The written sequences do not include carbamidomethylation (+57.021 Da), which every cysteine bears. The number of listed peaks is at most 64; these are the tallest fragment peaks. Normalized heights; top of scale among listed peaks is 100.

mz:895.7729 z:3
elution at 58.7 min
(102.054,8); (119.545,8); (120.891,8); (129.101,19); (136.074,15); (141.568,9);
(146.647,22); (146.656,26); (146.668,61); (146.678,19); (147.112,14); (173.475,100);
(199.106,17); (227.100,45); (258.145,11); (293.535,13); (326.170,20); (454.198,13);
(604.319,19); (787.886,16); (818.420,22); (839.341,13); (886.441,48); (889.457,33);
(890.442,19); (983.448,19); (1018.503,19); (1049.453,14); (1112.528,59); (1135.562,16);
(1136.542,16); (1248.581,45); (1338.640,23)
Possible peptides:
1) KIDTVEAEPEPEVTEEADVTQVEK 0.90
Elemental formula: C114H185N27O47; Intensity explained: 44%
What each peak is:
1112.528	b10
886.441	b8
1248.581	y11
889.457	y8
1338.640	b12
818.420	y7
326.170	int(PEV)
1018.503	y9
129.101	y1-H2O
604.319	y5
983.448	b18-NH3++
147.112	y1
258.145	y2-H2O
102.054	imm. E

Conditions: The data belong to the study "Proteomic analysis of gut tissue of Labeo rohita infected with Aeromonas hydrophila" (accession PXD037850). Species of origin: Labeo rohita. Recorded for this sample: material: intestine tissue; treatment: vehicle (PBS injection); time: 48 hours post infection. Digestion of the proteins employed trypsin. Spectra were recorded on Orbitrap Fusion using HCD fragmentation.